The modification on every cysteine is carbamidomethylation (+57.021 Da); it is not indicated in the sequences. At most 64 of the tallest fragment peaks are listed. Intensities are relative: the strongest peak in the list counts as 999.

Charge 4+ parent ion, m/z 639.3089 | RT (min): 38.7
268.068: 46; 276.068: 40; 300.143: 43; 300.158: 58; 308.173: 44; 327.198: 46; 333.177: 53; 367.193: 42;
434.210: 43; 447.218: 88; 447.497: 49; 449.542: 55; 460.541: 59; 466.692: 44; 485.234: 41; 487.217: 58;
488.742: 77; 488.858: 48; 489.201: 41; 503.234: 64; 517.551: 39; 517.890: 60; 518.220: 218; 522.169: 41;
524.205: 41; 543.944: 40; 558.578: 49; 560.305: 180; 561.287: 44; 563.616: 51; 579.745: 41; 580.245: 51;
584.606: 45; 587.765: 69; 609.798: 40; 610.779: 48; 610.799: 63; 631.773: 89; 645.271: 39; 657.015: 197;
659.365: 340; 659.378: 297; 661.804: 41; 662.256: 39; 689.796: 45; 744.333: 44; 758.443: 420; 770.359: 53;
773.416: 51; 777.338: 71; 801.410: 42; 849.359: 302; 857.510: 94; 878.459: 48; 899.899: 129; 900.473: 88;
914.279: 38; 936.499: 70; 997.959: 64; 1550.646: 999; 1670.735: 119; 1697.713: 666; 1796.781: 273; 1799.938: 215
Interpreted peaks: 333.177 y3 +ADK; 447.218 y4 +N; 560.305 y5 +I; 659.378 y6 +V; 758.443 y7 +V; 857.510 y8 +V; 770.359 b6; 434.210 b7 2+ +P; 689.796 b11 2+; 1550.646 b13 +GD; 517.551 b13 3+; 1697.713 b14 +F; 849.359 b14 2+; 1796.781 b15 +V; 997.959 b17 2+ +VV; 517.890 b13 3+ M+1
Peptide candidates:
1. HRPDYTPHVDCGDFVVVINADK	confident
Monoisotopic mass: 2553.2071 Da; Mass error: -0.2 ppm; Intensity explained: 52%; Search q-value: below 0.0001; From protein: Large ribosomal subunit protein uL13 (rplM, A0A0H3C7X8); Position in protein: 42-63; Taxon: Caulobacter vibrioides

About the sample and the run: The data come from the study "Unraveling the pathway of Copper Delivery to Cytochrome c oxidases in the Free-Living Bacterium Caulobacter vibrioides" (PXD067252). Source species: Caulobacter vibrioides NA1000. Recorded for this sample: strain: NA1000; material: whole cells. Enzyme: trypsin. MS instrument: timsTOF Pro.